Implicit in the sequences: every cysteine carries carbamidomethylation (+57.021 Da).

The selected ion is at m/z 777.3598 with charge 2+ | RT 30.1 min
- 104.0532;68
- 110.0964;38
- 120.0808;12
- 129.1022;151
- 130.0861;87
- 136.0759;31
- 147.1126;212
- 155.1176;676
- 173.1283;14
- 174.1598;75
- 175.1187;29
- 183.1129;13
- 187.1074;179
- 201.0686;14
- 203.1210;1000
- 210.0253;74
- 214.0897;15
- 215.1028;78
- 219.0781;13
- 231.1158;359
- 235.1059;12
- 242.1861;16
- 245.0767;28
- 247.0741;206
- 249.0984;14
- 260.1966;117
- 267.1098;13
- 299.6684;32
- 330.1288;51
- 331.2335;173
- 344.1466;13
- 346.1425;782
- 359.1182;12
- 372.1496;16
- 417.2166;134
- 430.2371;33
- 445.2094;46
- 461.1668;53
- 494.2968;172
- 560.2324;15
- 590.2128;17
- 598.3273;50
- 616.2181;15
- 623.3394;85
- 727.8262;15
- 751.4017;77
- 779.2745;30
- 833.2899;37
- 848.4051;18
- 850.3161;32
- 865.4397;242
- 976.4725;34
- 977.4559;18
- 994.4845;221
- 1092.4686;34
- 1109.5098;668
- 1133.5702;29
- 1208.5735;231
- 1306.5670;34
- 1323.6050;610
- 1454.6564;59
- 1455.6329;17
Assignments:
* 104.0532 = imm(M)
* 129.1022 = y1-H2O
* 130.0861 = y1-NH3
* 136.0759 = imm(Y)
* 147.1126 = y1
* 187.1074 = int DV-CO
* 203.1210 = a2
* 215.1028 = int DV
* 219.0781 = int MD-CO
* 231.1158 = b2
* 235.1059 = int YA
* 242.1861 = y2-H2O
* 245.0767 = int DE
* 247.0741 = int MD
* 260.1966 = y2
* 330.1288 = int DVD
* 331.2335 = y3
* 344.1466 = int VDE
* 346.1425 = b3
* 359.1182 = int DEN
* 372.1496 = int ENQ
* 417.2166 = a4
* 445.2094 = b4
* 461.1668 = int MDVD
* 494.2968 = y4
* 560.2324 = b5
* 623.3394 = y5
* 727.8262 = y12++
* 751.4017 = y6
* 865.4397 = y7
* 976.4725 = y8-H2O
* 977.4559 = y8-NH3
* 994.4845 = y8
* 1109.5098 = y9
* 1208.5735 = y10
* 1306.5670 = y11-NH3
* 1323.6050 = y11
* 1454.6564 = y12
Potential peptides:
1. VMDVDENQEYALK (very strong)
PTMs: none; Monoisotopic mass: 1552.7079 Da; Precursor mass error: -1.9 ppm; Explained intensity: 83%; Bond coverage: 12 of 12; Protein: non-specific serine/threonine protein kinase (BN1205_056070, B9QIR6); Residues: 222-234; Neutral mass: 1552.705 Da

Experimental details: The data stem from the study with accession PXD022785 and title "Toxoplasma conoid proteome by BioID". Sample source (organism): Toxoplasma gondii RH. Digested with trypsin. Which instrument? Q Exactive.